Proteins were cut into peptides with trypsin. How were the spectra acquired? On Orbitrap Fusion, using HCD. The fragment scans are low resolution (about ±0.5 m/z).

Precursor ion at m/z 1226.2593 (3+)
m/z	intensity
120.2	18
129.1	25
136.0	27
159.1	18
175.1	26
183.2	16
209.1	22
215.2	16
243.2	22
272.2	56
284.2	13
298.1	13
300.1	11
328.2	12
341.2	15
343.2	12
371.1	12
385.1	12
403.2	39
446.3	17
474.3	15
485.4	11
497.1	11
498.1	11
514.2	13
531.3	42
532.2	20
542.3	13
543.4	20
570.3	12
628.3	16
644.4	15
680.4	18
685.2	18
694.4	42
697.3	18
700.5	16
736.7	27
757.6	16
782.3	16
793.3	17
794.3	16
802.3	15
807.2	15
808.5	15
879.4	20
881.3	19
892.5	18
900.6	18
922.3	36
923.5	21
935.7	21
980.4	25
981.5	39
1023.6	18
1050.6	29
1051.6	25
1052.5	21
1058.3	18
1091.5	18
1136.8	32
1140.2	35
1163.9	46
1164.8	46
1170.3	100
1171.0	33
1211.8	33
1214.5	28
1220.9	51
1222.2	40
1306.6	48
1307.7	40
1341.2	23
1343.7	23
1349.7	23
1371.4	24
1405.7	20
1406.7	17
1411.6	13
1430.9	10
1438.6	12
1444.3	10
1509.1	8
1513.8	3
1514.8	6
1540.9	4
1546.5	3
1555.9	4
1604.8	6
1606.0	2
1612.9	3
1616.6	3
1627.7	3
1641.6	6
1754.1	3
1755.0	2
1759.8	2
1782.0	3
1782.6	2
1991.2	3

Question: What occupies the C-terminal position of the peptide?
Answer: Arginine, written R.

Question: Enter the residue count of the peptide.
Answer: 33 residues in total.

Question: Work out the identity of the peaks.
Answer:
175.1  y1
272.2  y2
403.2  y3
474.3  y4
531.3  y5
694.4  y6
793.3  y7
922.3  y8
1050.6  y9
1306.6  y11
1405.7  y12
1604.8  y14
981.5  y17++
343.2  b3
570.3  b5
1214.5  b11
1343.7  b12
1513.8  b14
757.6  b14++
1136.8  b21++
514.2  y5-NH3
1627.7  b15-NH3
542.3  a5
136.0  immonium Y
532.2  y5 M+1
923.5  y8 M+1
1307.7  y11 M+1
1406.7  y12 M+1

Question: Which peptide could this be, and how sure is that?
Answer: DINKVAEDLESEGLMAEEVQAVQQQEVYGAMPR
Certainty: 99%

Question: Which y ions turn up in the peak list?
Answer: y1, y2, y3, y4, y5, y6, y7, y8, y9, y11, y12, y14 and y17.